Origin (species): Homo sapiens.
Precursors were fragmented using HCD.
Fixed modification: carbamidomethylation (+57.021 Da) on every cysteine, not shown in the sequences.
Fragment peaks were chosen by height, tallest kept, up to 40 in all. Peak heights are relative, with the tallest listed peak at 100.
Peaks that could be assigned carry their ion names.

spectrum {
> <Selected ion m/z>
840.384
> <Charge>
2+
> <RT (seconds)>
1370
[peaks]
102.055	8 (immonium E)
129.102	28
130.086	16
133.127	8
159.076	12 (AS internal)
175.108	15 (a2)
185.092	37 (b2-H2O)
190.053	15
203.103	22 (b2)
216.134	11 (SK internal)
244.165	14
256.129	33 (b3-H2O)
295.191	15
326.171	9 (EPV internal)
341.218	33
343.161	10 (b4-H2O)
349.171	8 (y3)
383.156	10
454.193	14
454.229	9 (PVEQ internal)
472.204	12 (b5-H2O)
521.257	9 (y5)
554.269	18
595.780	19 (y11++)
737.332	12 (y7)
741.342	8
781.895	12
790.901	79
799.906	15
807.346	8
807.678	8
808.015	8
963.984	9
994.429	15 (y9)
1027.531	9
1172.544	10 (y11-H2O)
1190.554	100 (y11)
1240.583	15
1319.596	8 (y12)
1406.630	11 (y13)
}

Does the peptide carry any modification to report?
No.

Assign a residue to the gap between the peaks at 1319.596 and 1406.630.
The gap amounts to 87.034; the matching residue is serine (S) at residue mass 87.032.

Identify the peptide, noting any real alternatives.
{"TTASEPVEQSEATSKD": "99%"}

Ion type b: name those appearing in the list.
b2.

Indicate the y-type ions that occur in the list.
y3, y5, y7, y9, y11, y12 and y13.

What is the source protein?
Pre-mRNA-splicing regulator WTAP (WTAP, Q15007), residues 254 to 269.